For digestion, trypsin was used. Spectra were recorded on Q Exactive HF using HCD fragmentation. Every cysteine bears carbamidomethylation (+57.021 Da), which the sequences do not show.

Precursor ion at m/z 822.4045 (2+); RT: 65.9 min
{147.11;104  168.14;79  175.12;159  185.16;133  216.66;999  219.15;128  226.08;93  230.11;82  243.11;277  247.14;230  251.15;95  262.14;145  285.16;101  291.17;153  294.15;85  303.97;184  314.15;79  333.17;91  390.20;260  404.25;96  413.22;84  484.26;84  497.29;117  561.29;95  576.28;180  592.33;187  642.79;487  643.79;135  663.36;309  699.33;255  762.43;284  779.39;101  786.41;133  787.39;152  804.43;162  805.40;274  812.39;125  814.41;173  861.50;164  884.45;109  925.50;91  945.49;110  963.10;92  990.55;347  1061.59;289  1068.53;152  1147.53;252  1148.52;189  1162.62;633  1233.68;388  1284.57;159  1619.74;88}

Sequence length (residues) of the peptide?
A total of 14 residues.

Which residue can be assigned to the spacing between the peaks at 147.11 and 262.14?
A residue mass of 115.03, that of aspartate (D), matches the observed gap of 115.03.

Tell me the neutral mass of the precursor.
First m/z − 1.00728, then × 2: 1642.794 Da.

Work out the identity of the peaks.
- 147.11: y1 +K
- 262.14: y2 +D
- 333.17: y3 +A
- 390.20: y4 +G
- 576.28: y5 +W
- 786.41: y7 +PI
- 1147.53: y10 +CNS
- 1284.57: y11 +H
- 642.79: y11++
- 699.33: y12++ +I
- 247.14: b2 +FV
- 497.29: b4 +IH
- 1068.53: b9
- 219.15: a2
- 484.26: internal-SPIW

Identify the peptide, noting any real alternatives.
FVIHCNSPIWGADK
Reliability: 0.99